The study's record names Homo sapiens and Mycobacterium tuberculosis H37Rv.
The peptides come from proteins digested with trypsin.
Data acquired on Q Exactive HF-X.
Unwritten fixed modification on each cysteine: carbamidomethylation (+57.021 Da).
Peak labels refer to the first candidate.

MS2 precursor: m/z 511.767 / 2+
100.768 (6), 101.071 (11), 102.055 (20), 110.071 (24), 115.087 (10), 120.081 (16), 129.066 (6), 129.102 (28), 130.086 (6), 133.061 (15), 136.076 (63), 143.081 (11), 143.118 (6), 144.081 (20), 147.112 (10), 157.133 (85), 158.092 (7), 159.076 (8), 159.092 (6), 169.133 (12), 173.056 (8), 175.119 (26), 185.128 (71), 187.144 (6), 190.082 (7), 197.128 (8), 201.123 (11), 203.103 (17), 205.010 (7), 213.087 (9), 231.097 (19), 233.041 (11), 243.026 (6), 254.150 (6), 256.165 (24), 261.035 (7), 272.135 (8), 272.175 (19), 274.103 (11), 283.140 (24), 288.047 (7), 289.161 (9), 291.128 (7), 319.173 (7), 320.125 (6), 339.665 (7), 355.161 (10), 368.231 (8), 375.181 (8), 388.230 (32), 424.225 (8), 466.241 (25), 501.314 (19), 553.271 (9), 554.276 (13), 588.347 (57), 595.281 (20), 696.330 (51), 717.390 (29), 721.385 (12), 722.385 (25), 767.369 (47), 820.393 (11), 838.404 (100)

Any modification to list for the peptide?
Negative.

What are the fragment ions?
Imm-E (102.055), internal AA-CO (115.087), Imm-F (120.081), internal AA (143.081), a2 (157.133), y1-NH3 (158.092), y1 (175.119), b2 (185.128), internal TE-CO (203.103), internal TE-H2O (213.087), internal TE (231.097), b3 (256.165), y3 (319.173), y6-H2O 2+ (339.665), y7-H2O 2+ (375.181), y4 (466.241), y5 (595.281), y6 (696.330), y7 (767.369), y8-H2O (820.393), y8 (838.404)

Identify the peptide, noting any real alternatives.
{"ALAATEFSGR": 0.99}

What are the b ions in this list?
b2 and b3.